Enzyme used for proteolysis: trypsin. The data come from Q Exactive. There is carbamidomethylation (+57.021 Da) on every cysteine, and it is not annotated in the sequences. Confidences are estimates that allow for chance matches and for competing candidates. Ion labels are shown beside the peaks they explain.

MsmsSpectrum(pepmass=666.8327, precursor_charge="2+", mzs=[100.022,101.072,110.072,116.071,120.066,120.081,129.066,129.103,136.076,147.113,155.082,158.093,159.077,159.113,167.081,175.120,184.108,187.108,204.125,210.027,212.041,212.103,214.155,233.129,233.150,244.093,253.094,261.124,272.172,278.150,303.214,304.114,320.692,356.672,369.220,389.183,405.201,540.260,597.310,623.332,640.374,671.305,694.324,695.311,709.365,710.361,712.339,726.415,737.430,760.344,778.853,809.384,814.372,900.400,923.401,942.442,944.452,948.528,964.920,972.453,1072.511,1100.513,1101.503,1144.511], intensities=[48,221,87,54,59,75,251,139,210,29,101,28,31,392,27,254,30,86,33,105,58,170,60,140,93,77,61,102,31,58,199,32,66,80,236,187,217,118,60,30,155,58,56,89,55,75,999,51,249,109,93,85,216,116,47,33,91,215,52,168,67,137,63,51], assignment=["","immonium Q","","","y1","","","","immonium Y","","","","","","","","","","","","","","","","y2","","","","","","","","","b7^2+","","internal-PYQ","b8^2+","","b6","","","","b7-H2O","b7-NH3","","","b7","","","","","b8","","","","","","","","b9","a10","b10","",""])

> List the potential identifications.
RPASNADPYQIT (0.99)